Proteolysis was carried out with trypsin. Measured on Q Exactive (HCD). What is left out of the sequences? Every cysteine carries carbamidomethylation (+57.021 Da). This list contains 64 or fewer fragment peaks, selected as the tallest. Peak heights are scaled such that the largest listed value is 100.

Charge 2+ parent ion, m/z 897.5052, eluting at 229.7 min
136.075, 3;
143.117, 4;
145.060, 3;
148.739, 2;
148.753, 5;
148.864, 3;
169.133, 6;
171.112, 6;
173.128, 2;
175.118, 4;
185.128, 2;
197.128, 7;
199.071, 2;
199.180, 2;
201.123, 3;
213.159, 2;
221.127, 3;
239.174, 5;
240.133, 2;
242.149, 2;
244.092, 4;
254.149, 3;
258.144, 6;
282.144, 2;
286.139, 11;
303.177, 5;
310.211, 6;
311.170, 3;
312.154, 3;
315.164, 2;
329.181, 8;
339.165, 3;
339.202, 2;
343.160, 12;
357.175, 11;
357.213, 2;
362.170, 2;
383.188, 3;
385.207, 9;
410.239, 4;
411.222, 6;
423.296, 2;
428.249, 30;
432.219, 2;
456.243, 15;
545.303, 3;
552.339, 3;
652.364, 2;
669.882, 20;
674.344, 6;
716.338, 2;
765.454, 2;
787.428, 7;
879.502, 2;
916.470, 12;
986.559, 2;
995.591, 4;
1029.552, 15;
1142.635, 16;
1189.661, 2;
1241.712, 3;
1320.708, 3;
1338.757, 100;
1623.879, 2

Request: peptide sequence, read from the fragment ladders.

Precursor at m/z 897.5052 and 2+, hence neutral mass 1792.996 Da.

Beginning at water plus a proton (19.018), read the y ions from the C-terminus:
y1 175.118: +156.100 = R
y? 303.177: +128.059 = possibly Q, or A + G
y? 432.219: +129.042 = E
y? 545.303: +113.084 = L/I
y? 674.344: +129.041 = E
y? 787.428: +113.084 = L/I
y? 916.470: +129.042 = E
y? 1029.552: +113.082 = L/I
y? 1142.635: +113.083 = L/I
y? 1241.712: +99.077 = V
y? 1338.757: +97.045 = P
y? 1623.879: +285.122 = an unresolved gap
How far from the last y ion to MH+? 170.12 = possibly A + V, or G + L/I

The b series goes from the N-terminus, and its starting value is a proton (1.007):
b2 171.112: +170.105 = possibly A + V, or G + L/I
b3 286.139: +115.027 = a mass that would fit D
b4 343.160: +57.021 = G
b5 456.243: +113.083 = L/I
b7 652.364: +196.121 = possibly P + V
b8 765.454: +113.090 = L/I

Sequence with mass gaps: {170.105}{115.027}GLPVLLELELE{128.059}R. Leu and Ile weigh the same, so both are written L.

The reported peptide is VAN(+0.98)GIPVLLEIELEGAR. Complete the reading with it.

170.105: VA, 170.106 by calculation
115.027: N(+0.98), 115.027 by calculation
128.059: GA, 128.059 by calculation
Whole peptide: calculated 1792.993 Da, measured 1792.996.

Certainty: 99%
Fragment annotation: 1338.76 (y12); 428.25 (a5); 669.88 (y12^2); 1142.64 (y10); 456.24 (b5); 1029.55 (y9); 343.16 (b4); 916.47 (y8); 357.18 (int. AN(+0.98)GI); 286.14 (b3); 787.43 (y7); 197.13 (int. PV); 674.34 (y6); 171.11 (b2); 310.21 (int. IPV); 258.14 (a3); 169.13 (int. PV-CO); 303.18 (y3); 143.12 (a2); 244.09 (int. AN(+0.98)G); 175.12 (y1); 1241.71 (y11); 545.30 (y5); 552.34 (int. PVLLE); 652.36 (b7); 423.30 (int. IPVL); 213.16 (int. VL); 432.22 (y4); 315.16 (a4); 1623.88 (y15); 765.45 (b8)